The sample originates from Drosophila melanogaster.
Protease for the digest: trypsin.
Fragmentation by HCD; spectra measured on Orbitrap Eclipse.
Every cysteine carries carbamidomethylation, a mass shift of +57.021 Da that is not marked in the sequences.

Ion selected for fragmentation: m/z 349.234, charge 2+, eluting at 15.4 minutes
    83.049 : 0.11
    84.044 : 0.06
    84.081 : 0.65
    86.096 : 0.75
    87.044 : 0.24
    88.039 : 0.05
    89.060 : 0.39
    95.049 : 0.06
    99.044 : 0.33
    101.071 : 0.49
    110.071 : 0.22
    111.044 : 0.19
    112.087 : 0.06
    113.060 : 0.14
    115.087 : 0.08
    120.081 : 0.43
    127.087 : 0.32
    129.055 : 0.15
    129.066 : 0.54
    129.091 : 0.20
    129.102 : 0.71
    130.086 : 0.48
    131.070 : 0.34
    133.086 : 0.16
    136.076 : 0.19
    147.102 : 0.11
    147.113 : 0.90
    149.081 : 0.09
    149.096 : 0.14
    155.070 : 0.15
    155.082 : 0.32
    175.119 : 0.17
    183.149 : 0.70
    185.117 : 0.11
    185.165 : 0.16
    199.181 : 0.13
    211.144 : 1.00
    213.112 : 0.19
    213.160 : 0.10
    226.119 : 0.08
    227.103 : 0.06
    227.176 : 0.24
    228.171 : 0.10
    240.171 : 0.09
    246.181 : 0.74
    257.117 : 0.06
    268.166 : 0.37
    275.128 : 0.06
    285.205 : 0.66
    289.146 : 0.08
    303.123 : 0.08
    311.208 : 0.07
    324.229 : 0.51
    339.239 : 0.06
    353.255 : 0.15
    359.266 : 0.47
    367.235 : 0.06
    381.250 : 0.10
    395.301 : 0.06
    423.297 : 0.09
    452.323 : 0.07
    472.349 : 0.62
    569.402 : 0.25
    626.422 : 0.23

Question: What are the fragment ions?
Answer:
immonium K-NH3	84.081
immonium L/I	86.096
a2	101.071
b2	129.066
y1-H2O	129.102
y1-NH3	130.086
y1	147.113
b3	226.119
y2-H2O	228.171
y2	246.181
int(GPL)	268.166
y5++	285.205
int(PLI)	324.229
y3	359.266
int(GPLI)	381.250
int(PLIV)	423.297
y4	472.349
y5	569.402
y6	626.422

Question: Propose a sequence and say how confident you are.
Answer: AGPLIVK
Assignment confidence: 0.99
Not ruled out: -